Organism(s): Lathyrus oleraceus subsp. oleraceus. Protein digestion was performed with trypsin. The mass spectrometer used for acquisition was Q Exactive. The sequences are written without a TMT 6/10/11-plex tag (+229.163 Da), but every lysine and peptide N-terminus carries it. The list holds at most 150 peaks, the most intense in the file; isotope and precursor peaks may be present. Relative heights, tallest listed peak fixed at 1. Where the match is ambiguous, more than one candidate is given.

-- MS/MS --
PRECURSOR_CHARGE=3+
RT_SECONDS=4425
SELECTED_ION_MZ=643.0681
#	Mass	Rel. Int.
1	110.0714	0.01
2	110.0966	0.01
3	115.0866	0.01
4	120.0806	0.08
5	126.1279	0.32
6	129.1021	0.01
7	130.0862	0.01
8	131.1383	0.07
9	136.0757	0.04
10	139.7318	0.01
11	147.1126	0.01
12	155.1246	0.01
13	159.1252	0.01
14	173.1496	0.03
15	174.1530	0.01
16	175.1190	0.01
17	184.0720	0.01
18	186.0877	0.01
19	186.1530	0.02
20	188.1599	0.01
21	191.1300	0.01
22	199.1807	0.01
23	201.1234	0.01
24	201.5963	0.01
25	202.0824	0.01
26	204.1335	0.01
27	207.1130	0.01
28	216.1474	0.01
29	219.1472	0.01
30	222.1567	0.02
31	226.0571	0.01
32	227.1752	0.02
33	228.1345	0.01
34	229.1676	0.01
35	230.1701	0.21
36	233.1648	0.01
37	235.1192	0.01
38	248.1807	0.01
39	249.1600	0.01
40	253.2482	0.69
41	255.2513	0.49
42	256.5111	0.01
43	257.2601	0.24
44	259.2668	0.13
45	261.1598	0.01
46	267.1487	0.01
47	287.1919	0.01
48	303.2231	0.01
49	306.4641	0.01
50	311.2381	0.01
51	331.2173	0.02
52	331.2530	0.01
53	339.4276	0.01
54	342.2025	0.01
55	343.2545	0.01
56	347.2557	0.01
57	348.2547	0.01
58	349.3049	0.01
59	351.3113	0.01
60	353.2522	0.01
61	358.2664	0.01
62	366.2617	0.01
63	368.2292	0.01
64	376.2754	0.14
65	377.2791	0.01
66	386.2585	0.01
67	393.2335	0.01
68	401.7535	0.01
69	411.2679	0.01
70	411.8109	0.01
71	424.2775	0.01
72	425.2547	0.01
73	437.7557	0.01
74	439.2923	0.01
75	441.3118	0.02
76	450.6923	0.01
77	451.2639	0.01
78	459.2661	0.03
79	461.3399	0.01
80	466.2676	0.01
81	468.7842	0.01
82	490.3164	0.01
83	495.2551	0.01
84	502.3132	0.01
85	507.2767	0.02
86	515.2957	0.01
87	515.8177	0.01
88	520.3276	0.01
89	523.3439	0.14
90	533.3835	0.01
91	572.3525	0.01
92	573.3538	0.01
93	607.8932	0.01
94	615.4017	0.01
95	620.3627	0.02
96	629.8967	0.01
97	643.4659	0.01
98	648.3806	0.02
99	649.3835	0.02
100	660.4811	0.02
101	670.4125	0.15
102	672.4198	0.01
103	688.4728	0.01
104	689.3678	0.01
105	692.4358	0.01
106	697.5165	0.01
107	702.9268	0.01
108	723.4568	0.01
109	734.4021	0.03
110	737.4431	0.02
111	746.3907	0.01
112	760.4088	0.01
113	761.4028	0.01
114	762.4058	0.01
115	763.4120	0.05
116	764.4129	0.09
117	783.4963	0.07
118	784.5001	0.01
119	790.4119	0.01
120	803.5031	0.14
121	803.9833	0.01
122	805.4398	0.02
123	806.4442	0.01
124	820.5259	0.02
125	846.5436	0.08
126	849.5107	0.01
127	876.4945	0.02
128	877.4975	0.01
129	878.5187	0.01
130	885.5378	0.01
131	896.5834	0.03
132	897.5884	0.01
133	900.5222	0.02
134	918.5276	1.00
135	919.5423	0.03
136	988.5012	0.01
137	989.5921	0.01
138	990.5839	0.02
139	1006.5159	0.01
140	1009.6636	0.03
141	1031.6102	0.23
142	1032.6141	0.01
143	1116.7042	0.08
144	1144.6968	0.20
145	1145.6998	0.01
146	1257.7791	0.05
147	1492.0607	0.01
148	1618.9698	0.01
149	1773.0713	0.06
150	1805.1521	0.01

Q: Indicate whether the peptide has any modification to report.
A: No, there is none to report.

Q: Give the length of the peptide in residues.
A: Number of residues: 10.

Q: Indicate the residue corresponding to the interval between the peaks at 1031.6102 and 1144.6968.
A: Here the gap is 113.0866, a match for leucine or isoleucine (L/I) with its residue mass of 113.0841.

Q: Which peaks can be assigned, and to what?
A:
ion	m/z
imm F	120.08
reporter ion	126.13
reporter ion	131.14
int. IL-CO	199.18
int. IL	227.18
cleaved tag	230.17
int. LF-CO	233.16
int. LF	261.16
a1	303.22
b1	331.22
int. DIL	342.20
y1-H2O	358.27
y1	376.28
y1 13C	377.28
y2	523.34
y8++	620.36
a2	660.48
y3	670.41
b2	688.47
b8++	702.93
y4	783.50
y4 13C	784.50
b3	803.50
y5	896.58
y5 13C	897.59
b4-H2O	900.52
b4	918.53
y6	1009.66
b5	1031.61
b5 13C	1032.61
a6	1116.70
b6	1144.70
b6 13C	1145.70
b7	1257.78

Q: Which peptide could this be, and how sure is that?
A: TKDDILLFFK (high)